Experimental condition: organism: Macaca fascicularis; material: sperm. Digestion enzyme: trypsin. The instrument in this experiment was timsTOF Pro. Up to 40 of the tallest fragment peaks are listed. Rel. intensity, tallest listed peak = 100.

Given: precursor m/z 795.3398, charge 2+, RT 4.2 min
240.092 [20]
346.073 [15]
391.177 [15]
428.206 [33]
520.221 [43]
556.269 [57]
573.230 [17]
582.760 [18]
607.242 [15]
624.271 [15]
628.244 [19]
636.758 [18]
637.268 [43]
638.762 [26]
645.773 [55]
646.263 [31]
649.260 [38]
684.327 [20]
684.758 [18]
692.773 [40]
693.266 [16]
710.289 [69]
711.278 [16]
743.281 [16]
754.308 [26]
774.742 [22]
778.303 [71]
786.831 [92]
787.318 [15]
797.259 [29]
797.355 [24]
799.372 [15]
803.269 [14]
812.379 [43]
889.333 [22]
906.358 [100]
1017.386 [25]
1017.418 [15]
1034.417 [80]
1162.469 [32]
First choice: AVEQQQQEEEDEK, 99%
Modifications: none
Chemical formula: C63H100N18O30
Calculated mass: 1588.6853 Da
Error: -12.7 ppm
Intensity explained: 64%
Cleavages seen: 9 of 12
Precursor neutral mass: 1588.665 Da
Order taken from the database: A1-V2, D11-K13
Assigned peaks:
240.092 [20] none
346.073 [15] none
391.177 [15] y3
428.206 [33] b4
520.221 [43] y4
556.269 [57] b5
573.230 [17] y9-NH3++
582.760 [18] none
607.242 [15] none
624.271 [15] none
628.244 [19] none
636.758 [18] y10-H2O++
637.268 [43] none
638.762 [26] none
645.773 [55] y10++
646.263 [31] none
649.260 [38] y5
684.327 [20] b6
684.758 [18] none
692.773 [40] none
693.266 [16] none
710.289 [69] y11++
711.278 [16] none
743.281 [16] none
754.308 [26] none
774.742 [22] none
778.303 [71] y6
786.831 [92] precursor-NH3++
787.318 [15] none
797.259 [29] none
797.355 [24] none
799.372 [15] none
803.269 [14] none
812.379 [43] b7
889.333 [22] y7-NH3
906.358 [100] y7
1017.386 [25] y8-NH3
1017.418 [15] none
1034.417 [80] y8
1162.469 [32] y9